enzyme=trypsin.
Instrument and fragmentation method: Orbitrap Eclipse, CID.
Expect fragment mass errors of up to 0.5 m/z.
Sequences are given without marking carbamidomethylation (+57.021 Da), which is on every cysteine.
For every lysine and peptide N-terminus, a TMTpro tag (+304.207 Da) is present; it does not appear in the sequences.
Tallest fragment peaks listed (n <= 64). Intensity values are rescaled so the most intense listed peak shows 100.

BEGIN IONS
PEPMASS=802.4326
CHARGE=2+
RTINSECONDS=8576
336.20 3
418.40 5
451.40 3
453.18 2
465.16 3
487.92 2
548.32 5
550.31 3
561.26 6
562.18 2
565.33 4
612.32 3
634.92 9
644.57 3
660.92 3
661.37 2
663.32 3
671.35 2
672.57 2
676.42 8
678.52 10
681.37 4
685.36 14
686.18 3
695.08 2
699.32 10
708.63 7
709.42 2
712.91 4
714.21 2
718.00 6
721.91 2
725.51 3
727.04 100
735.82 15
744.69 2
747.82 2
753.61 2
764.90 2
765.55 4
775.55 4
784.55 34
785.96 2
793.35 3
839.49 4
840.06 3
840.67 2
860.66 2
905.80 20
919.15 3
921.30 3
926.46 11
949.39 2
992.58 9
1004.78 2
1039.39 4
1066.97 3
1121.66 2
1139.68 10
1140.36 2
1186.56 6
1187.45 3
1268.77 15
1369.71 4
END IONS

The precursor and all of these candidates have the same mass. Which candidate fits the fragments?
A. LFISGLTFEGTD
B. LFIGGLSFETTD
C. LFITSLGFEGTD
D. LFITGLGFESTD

Selected: B, LFIGGLSFETTD.

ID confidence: confident, 99%
Peaks accounted for:
| m/z | ion |
|---|---|
| 905.80 | b_6 |
| 1268.77 | b_9 |
| 926.46 | y_9 |
| 1139.68 | b_8 |
| 678.52 | b_3 |
| 699.32 | y_6 |
| 992.58 | b_7 |
| 1186.56 | y_11 |
| 418.40 | b_1 |
| 1369.71 | b_10 |
| 565.33 | b_2 |
| 681.37 | y_6-H2O |
| 1039.39 | y_10 |
| 612.32 | y_5 |
| 465.16 | y_4 |
| 1187.45 | y_11 iso1 |
| 336.20 | y_3 |
| 1121.66 | b_8-H2O |